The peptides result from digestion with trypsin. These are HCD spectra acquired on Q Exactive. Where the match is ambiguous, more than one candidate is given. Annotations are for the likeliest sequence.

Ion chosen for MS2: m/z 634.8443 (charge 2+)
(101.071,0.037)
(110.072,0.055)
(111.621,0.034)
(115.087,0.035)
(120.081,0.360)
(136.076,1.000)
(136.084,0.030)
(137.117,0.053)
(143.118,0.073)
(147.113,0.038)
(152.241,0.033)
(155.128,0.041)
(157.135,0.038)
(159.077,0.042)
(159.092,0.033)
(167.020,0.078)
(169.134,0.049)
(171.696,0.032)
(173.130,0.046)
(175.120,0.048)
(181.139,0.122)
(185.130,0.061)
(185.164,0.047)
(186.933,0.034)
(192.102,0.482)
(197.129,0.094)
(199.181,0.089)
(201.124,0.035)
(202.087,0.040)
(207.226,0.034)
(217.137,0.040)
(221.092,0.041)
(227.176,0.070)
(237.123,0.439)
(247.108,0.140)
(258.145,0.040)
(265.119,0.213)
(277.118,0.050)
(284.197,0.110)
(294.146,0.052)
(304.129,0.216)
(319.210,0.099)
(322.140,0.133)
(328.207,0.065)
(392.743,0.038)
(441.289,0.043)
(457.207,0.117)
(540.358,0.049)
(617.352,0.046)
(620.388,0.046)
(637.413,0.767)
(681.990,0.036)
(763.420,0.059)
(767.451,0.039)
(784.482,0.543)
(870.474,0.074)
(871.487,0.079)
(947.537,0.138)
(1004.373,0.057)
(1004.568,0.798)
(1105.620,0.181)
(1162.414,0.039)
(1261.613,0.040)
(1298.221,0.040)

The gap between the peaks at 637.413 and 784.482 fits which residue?
The residue mass of phenylalanine (F) is 147.068, which matches the gap of 147.069.

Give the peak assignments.
181.139 [y1 +R(+6.02)]; 328.207 [y2 +F]; 441.289 [y3 +I]; 540.358 [y4 +V]; 637.413 [y5 +P]; 319.210 [y5²⁺]; 784.482 [y6 +F]; 392.743 [y6²⁺]; 947.537 [y7 +Y]; 1004.568 [y8 +G]; 1105.620 [y9 +T]; 265.119 [b2 +YT]; 322.140 [b3 +G]; 620.388 [y5-NH3]; 767.451 [y6-NH3]; 247.108 [b2-H2O]; 304.129 [b3-H2O]; 237.123 [a2]; 294.146 [a3]; 159.077 [int. TG]; 169.134 [int. PV-CO]; 197.129 [int. PV]; 221.092 [int. GY]; 120.081 [imm. F]; 136.076 [imm. Y]

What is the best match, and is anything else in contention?
YTGYFPVIFR(+6.02), probability 99%

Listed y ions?
y1, y2, y3, y4, y5, y6, y7, y8 and y9.